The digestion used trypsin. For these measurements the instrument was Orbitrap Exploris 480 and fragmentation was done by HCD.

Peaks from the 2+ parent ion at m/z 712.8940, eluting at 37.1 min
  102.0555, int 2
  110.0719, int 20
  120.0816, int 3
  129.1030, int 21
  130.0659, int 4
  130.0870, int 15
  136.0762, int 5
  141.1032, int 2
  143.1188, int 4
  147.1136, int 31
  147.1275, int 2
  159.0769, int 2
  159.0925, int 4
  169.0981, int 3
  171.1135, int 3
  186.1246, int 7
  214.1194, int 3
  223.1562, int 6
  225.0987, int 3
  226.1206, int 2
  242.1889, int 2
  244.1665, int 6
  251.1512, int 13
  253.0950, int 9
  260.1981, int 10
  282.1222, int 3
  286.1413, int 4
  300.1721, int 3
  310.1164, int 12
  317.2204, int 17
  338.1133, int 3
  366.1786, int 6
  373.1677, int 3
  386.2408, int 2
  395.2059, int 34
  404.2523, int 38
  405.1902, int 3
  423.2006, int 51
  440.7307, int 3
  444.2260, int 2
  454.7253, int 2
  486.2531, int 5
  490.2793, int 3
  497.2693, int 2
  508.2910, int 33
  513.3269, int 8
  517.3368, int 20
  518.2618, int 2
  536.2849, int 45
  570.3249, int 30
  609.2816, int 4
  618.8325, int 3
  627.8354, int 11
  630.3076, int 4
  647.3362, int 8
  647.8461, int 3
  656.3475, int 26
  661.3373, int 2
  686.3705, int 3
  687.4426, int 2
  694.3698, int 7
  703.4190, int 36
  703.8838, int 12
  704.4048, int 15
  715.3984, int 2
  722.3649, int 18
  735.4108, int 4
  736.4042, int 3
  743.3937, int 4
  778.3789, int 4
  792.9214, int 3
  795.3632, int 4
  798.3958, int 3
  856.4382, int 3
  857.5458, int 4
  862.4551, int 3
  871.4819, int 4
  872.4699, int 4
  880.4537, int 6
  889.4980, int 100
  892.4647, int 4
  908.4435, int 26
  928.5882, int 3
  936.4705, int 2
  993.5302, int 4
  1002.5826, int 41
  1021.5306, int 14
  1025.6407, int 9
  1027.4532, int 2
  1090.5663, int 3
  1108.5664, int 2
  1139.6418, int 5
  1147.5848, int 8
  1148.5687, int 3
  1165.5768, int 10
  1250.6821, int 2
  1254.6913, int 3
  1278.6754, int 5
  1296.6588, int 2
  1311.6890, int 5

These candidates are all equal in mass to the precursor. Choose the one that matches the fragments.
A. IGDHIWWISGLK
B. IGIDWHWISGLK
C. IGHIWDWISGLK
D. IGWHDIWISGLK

IGDHIWWISGLK, candidate A. b and y ions matched to peaks: 24 for A, 17 for B, 17 for C and 18 for D.

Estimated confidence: 99%
Matched peaks: 147.1136 -> y1, 260.1981 -> y2, 317.2204 -> y3, 404.2523 -> y4, 517.3368 -> y5, 703.4190 -> y6, 889.4980 -> y7, 1002.5826 -> y8, 1139.6418 -> y9, 570.3249 -> y9²⁺, 627.8354 -> y10²⁺, 1311.6890 -> y11, 656.3475 -> y11²⁺, 171.1135 -> b2, 286.1413 -> b3, 423.2006 -> b4, 536.2849 -> b5, 722.3649 -> b6, 908.4435 -> b7, 454.7253 -> b7²⁺, 1021.5306 -> b8, 1108.5664 -> b9, 1165.5768 -> b10, 1278.6754 -> b11, 129.1030 -> y1-H2O, 130.0870 -> y1-NH3, 242.1889 -> y2-H2O, 386.2408 -> y4-H2O, 871.4819 -> y7-H2O, 872.4699 -> y7-NH3, 618.8325 -> y10-H2O²⁺, 405.1902 -> b4-H2O, 143.1188 -> a2, 395.2059 -> a4, 508.2910 -> a5, 694.3698 -> a6, 880.4537 -> a7, 993.5302 -> a8, 1250.6821 -> a11, 703.8838 -> precursor-H2O²⁺, 223.1562 -> internal HI-CO, 225.0987 -> internal DH-CO, 251.1512 -> internal HI, 253.0950 -> internal DH, 300.1721 -> internal IW, 310.1164 -> internal GDH, 366.1786 -> internal DHI, 373.1677 -> internal WW, 444.2260 -> internal WISG, 486.2531 -> internal IWW, 110.0719 -> immonium H, 159.0925 -> immonium W